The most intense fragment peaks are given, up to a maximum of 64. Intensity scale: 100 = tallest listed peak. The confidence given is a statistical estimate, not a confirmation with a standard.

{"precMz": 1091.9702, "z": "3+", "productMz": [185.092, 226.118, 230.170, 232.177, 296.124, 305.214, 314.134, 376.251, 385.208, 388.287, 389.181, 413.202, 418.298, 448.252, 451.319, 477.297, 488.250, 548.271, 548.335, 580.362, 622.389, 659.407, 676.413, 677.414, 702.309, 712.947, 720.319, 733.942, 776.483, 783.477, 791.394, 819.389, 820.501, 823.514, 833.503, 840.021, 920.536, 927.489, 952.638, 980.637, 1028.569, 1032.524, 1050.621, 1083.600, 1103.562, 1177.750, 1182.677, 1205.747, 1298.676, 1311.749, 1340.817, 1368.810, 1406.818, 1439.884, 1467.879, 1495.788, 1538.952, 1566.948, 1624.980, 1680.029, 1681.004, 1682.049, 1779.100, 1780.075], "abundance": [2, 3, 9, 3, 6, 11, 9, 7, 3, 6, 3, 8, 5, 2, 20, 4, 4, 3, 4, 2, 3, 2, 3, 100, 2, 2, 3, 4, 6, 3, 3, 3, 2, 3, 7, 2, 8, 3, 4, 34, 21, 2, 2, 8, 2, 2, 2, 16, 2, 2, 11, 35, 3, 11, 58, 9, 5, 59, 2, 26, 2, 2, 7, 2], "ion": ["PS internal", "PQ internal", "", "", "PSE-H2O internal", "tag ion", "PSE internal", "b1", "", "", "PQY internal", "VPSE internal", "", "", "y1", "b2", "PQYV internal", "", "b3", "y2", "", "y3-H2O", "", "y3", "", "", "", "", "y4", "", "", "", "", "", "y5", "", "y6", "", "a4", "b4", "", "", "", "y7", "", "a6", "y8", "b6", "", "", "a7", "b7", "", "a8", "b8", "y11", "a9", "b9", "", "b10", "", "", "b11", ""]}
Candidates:
1) [TMTpro]-ATAK[TMTpro]PQYVVLVPSEVYSGVPEK[TMTpro]	confident
PTMs: a TMTpro tag on the N-terminus, a TMTpro tag on K4 and a TMTpro tag on K22
Formula: C133[13C]21H248N28[15N]6O42
Error: +1.4 ppm
Intensity explained: 82%
Specificity: one end was not made by the enzyme
Residues the ladder does not order: P5-Q6, P12-E14

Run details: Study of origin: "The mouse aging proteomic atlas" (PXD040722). The sample under study is from Mus musculus. Recorded for this sample: strain: C57BL/6J; genotype: wild type; mixed in run: ages 6, 15, 24 and 30 months. Peptides were generated by digestion with trypsin. Spectrometer: Orbitrap Fusion Lumos.